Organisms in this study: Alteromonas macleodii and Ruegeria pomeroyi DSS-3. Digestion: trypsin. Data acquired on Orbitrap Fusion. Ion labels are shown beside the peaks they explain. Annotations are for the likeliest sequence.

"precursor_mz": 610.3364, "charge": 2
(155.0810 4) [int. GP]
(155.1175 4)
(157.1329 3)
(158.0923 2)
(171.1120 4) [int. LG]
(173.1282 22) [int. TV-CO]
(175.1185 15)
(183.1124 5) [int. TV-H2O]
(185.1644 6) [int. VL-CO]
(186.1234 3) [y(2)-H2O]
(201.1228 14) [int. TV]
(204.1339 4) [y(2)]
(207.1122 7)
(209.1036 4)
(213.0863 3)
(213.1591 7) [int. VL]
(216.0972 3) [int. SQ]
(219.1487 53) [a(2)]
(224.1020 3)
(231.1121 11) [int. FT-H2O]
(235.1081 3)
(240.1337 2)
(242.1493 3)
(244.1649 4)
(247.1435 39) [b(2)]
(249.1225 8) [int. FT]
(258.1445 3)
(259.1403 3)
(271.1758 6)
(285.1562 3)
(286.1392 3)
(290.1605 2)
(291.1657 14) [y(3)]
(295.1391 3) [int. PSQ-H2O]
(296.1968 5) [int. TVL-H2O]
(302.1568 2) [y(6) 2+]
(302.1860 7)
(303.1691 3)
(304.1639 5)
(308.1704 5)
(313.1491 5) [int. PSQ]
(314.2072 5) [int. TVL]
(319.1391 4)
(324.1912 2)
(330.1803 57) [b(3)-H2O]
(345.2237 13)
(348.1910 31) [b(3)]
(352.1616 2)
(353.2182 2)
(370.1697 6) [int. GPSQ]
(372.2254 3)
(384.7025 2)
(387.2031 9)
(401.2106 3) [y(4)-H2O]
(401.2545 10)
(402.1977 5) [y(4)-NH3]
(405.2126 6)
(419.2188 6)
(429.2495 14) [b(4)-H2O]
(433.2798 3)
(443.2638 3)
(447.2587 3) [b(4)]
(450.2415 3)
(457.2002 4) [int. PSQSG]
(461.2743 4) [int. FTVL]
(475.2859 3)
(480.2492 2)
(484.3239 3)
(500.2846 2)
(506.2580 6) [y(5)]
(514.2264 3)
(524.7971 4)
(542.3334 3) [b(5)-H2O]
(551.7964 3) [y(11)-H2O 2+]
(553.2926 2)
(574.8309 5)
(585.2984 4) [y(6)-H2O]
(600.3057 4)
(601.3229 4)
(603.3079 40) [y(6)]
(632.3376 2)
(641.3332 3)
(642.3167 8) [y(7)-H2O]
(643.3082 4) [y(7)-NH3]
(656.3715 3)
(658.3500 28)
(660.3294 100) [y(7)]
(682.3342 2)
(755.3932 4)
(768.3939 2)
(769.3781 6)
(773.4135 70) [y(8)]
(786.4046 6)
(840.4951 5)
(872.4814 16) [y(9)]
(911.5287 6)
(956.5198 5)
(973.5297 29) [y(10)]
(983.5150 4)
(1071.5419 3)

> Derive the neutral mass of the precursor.
1218.658 Da, where the mass equals 2 times (m/z − 1.00728).

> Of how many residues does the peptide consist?
The peptide has 12 residues.

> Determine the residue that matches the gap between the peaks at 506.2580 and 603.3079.
For a gap of 97.0499, the match is proline (P), with residue mass 97.0528.

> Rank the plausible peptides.
VFTVLGPSQSGK
Est. probability: 99%
Probable co-eluting peptide: FNGLQPTDGLR, charge 2, m/z 609.32; its peaks: y(1) at 175.1185, b(3) at 319.1391, y(3) at 345.2237, y(6) at 658.3500, y(7) at 786.4046, y(9) at 956.5198